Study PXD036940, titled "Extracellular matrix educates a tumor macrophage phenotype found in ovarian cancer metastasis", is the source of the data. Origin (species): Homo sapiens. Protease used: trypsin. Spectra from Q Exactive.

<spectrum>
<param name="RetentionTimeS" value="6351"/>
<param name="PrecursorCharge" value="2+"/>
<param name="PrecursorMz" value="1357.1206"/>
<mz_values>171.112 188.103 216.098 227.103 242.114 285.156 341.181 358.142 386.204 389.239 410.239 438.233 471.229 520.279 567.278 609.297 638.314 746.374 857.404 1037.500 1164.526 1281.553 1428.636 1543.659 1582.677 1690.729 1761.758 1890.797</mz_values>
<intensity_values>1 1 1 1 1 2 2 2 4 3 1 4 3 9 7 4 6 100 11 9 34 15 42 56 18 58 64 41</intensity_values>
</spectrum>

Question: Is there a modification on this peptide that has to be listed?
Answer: No modifications to list.

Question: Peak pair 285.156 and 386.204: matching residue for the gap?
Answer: The gap equals 101.048 and corresponds to threonine (T), which has a residue mass of 101.048.

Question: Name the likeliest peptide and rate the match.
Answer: VANTPSGPVEAFDFDEYQPEMLEK 0.99

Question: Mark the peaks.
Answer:
ion	m/z
y6	746.374
y14	1761.758
y13	1690.729
y12	1543.659
y11	1428.636
y15	1890.797
y20^2+	1164.526
y7-NH3	857.404
y8	1037.500
y4	520.279
internal-PSGPVE	567.278
b7-H2O	609.297
b4	386.204
internal-PSGPV	438.233
internal-PEML	471.229
y3	389.239
internal-SGPV	341.181
internal-PEM	358.142
b3	285.156
internal-NT	216.098
internal-PE	227.103
b2	171.112
internal-PSG	242.114
internal-NT-CO	188.103

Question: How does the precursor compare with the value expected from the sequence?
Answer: Using the theoretical m/z of 1357.1205, one obtains an error of 0.0 ppm.

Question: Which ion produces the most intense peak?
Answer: The signal at m/z 746.374 is annotated y6: the last 6 residues (PEMLEK), charge 1+.

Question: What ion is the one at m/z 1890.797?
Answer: mz=1890.797; ion=y15; description=the last 15 residues (EAFDFDEYQPEMLEK), charge 1+

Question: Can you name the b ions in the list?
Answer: b2, b3 and b4.